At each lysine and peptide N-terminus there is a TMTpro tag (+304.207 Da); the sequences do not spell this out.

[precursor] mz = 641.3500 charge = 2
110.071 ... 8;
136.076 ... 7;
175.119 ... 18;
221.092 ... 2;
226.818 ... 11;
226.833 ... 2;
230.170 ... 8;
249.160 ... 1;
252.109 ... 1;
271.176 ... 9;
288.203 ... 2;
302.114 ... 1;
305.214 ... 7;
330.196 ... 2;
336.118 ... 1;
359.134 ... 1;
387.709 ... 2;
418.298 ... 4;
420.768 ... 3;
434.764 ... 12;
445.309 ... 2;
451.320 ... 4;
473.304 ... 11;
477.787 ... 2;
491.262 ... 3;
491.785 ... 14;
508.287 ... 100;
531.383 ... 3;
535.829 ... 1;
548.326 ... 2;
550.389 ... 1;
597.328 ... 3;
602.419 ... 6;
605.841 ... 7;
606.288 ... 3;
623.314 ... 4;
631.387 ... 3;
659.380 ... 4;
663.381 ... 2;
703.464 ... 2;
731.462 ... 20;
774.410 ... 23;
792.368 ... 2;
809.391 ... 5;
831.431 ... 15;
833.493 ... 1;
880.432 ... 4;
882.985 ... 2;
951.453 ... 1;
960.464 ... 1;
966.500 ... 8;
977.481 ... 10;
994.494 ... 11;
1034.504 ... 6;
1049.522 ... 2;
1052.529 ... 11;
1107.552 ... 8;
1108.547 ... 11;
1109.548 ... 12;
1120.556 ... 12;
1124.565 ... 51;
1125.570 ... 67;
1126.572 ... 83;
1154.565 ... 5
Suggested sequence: PAWDGYLR (confidence 99%)
PTMs: only the fixed ones | Calculated mass: 1280.6838 Da | Precursor mass error: +1.3 ppm | Explained intensity: 38% | Bonds covered: 7 of 7 | Residues whose order the peaks leave open: none
Matched peaks: 136.08: imm(Y), 175.12: y1+, 271.18: y2-NH3+, 288.20: y2+, 305.21: tag ion, 336.12: int(DGY), 359.13: int(WDG), 445.31: a2+, 473.30: b2+, 491.26: y4-NH3+, 508.29: y4+, 606.29: y5-NH3+, 623.31: y5+, 631.39: a3+, 659.38: b3+, 774.41: b4+, 792.37: y6-NH3+, 809.39: y6+, 831.43: b5+, 880.43: y7+, 966.50: a6+, 994.49: b6+

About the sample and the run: The proteins had been digested by trypsin. Data were collected on Orbitrap Fusion Lumos.